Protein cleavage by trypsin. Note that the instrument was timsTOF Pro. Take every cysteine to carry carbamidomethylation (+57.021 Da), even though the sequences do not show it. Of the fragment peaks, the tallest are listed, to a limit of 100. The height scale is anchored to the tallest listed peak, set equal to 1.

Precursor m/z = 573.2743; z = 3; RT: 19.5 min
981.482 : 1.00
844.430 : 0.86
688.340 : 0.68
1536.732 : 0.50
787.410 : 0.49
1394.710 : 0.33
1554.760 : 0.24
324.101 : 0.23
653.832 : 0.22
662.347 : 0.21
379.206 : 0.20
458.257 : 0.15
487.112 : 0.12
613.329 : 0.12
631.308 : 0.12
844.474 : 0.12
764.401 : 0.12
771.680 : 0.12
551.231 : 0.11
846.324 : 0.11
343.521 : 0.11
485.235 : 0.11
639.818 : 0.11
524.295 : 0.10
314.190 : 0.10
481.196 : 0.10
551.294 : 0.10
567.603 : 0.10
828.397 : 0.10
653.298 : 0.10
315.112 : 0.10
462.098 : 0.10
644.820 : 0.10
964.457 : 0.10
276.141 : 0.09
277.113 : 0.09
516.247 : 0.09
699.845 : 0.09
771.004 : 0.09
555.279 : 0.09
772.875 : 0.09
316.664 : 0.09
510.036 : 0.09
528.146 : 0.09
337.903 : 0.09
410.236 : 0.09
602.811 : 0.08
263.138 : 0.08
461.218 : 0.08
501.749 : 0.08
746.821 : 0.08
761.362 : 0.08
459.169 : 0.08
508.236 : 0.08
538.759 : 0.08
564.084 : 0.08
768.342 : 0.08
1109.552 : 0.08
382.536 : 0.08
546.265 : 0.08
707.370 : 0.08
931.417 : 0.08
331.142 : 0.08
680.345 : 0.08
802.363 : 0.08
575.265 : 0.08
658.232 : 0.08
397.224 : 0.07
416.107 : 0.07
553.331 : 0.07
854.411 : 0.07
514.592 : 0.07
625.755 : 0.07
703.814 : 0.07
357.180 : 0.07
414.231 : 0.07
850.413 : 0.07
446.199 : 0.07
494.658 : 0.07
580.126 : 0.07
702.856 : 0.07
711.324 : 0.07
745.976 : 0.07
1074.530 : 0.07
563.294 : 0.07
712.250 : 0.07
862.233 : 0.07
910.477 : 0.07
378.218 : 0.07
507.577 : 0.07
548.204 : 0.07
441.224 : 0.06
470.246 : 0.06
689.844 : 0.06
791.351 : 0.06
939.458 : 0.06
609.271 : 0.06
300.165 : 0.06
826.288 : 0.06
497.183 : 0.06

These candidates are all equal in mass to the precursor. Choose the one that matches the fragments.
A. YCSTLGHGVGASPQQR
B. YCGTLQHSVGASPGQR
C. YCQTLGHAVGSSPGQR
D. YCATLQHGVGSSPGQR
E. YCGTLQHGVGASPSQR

YCATLQHGVGSSPGQR, candidate D. Matched fragment ions of the b and y series: 3 for A, 3 for B, 7 for C, 13 for D and 3 for E.

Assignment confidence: very strong, 99%
Matched peaks:
m/z 324.101: b2
m/z 546.265: y11-H2O 2+
m/z 555.279: y11 2+
m/z 567.603: prec-NH3 3+
m/z 602.811: y12-H2O 2+
m/z 609.271: b5
m/z 631.308: y6
m/z 653.832: y13-NH3 2+
m/z 662.347: y13 2+
m/z 688.340: y7
m/z 787.410: y8
m/z 844.430: y9
m/z 931.417: b8
m/z 964.457: y10-NH3
m/z 981.482: y10
m/z 1109.552: y11
m/z 1394.710: y14
m/z 1536.732: y15-H2O
m/z 1554.760: y15